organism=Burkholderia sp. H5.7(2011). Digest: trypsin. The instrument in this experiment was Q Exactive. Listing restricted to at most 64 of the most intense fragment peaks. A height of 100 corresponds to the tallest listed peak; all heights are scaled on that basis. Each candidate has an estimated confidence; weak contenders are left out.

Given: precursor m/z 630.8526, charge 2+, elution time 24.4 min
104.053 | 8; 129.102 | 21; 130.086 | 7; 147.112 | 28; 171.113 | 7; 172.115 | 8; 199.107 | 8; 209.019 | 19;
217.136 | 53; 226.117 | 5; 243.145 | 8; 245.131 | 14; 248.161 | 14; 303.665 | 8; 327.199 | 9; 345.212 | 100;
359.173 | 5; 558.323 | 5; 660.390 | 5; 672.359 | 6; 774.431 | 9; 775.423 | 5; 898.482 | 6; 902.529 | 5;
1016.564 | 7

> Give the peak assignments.
345.212 -> y3 | 217.136 -> a2 | 147.112 -> y1 | 129.102 -> y1-H2O | 245.131 -> b2 | 248.161 -> y2 | 327.199 -> y3-H2O | 774.431 -> y7 | 243.145 -> internal NK | 104.053 -> imm. M | 199.107 -> internal PT | 130.086 -> y1-NH3 | 1016.564 -> y9 | 171.113 -> internal PT-CO | 898.482 -> b8-H2O | 660.390 -> y6 | 902.529 -> y8 | 359.173 -> b3

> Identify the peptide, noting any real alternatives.
* MINKNTTIPTK: 99%

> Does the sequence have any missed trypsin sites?
1 skipped, after K4.

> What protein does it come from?
Chaperone protein DnaK (dnaK, A0AA40RAK0, Burkholderia ubonensis), residues 412 to 422; number of other genes with the same peptide: 1.

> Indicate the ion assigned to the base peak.
The signal at m/z 345.212 corresponds to y3, namely the last 3 residues (PTK), charge 1+.

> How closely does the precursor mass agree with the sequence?
The calculated value is m/z 630.8527, and the resulting error is -0.1 ppm.